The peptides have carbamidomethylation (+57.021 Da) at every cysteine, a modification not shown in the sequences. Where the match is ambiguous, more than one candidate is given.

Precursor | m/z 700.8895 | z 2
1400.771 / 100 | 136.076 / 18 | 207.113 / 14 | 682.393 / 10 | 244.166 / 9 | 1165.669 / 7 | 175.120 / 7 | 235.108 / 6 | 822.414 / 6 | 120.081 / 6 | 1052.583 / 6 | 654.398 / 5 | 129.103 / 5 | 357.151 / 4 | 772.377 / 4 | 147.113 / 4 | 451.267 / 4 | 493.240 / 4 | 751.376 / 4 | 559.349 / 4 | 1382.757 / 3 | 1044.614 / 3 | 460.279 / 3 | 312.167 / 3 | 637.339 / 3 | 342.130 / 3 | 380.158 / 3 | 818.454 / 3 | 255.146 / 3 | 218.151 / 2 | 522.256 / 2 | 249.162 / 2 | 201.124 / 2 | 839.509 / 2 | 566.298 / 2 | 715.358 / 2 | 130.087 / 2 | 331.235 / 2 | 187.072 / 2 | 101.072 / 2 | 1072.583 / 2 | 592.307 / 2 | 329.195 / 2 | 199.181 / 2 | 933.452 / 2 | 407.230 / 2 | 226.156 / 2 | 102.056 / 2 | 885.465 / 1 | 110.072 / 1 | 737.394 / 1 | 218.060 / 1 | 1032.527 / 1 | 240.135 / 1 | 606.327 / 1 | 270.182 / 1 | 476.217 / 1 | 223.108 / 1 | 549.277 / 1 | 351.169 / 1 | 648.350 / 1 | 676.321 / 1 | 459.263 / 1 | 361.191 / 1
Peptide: (+27.99)-RGDIIGIVGYPGR
Probability: 0.35
Close rivals: anything else [0.65]
Observed mass: 1399.764 Da
What each peak is: y1 (175.120) | y3 (329.195) | y5 (549.277) | y6 (648.350) | y8 (818.454) | y10 (1044.614) | b3 (357.151) | b10 (1072.583) | y3-NH3 (312.167) | b5-NH3 (566.298) | prec (1400.771) | immonium Y (136.076)

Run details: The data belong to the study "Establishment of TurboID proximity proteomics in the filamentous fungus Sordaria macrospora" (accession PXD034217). Sample from Sordaria macrospora. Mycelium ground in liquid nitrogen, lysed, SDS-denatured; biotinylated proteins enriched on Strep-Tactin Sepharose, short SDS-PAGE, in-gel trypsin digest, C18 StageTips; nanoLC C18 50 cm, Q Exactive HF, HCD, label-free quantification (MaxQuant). Sample conditions: material: mycelium; medium: Sordaria Westergaard's medium with 50 nM biotin and 40 mg/L arginine; time: 4 days growth; treatment: biotin boost 10 µM, 30 min; extract: biotin affinity purification (Strep-Tactin). Digestion: trypsin. Instrument | Q Exactive HF. Multiply charged fragments may be listed at their singly charged m/z, since the data were charge-deconvoluted.